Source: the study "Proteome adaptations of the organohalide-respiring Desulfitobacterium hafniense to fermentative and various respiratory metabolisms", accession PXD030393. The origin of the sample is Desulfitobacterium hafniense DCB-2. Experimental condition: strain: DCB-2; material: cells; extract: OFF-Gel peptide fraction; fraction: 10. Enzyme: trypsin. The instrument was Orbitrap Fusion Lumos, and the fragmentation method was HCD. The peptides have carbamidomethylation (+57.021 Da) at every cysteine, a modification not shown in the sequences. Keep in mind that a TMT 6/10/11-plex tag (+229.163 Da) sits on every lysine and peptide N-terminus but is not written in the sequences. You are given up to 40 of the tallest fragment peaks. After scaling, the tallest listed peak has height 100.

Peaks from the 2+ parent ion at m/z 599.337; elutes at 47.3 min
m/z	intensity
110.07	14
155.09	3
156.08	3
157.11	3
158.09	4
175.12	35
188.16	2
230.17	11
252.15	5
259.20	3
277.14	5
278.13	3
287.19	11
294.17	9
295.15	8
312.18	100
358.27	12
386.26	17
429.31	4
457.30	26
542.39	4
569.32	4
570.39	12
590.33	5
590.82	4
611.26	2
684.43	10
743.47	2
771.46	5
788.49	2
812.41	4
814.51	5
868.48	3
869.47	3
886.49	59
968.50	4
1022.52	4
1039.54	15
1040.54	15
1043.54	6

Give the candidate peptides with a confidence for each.
1. GVAINSDHR (0.99)

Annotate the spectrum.
110.07 → immonium H
157.11 → y1-H2O
158.09 → y1-NH3
175.12 → y1
230.17 → tag ion
259.20 → a1
287.19 → b1
294.17 → y2-H2O
295.15 → y2-NH3
312.18 → y2
358.27 → a2
386.26 → b2
429.31 → a3
457.30 → b3
542.39 → a4
570.39 → b4
590.33 → precursor-H2O^2+
590.82 → precursor-NH3^2+
611.26 → y5-NH3
684.43 → b5
743.47 → a6
771.46 → b6
812.41 → y7
868.48 → b7-H2O
869.47 → b7-NH3
886.49 → b7